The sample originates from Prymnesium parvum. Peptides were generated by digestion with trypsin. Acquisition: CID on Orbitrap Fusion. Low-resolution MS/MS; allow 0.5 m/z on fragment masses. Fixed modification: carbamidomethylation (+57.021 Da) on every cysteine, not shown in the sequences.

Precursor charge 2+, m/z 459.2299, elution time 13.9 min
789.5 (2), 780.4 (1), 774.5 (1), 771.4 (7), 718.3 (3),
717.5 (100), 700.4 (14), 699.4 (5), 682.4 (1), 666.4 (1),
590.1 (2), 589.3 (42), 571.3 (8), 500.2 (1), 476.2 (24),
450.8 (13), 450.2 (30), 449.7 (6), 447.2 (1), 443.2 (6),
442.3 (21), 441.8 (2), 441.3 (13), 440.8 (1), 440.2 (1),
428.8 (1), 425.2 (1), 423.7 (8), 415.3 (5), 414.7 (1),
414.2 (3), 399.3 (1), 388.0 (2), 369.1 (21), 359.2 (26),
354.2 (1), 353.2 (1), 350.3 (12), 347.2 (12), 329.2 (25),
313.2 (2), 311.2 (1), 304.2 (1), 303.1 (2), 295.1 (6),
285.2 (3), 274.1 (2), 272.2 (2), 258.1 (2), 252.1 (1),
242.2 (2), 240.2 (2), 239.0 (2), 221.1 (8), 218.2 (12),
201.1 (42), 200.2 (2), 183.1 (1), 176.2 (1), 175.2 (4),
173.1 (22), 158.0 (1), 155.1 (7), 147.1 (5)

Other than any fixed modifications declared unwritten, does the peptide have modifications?
Negative.

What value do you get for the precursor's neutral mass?
Result 916.445 Da; calc: (m/z − 1.00728) × 2.

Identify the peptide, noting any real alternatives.
AEQLEEAK
P(correct): 99%

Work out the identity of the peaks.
{"717.5": "y6", "201.1": "b2", "589.3": "y5", "450.2": "parent-18^2+", "359.2": "y6^2+", "329.2": "b3", "476.2": "y4", "173.1": "a2", "442.3": "b4", "700.4": "b6", "218.2": "y2", "350.3": "y6-18^2+", "347.2": "y3", "423.7": "y7^2+", "771.4": "b7", "443.2": "b4 isotope", "295.1": "y5^2+", "147.1": "y1", "699.4": "y6-18", "718.3": "y6 isotope", "200.2": "y2-18"}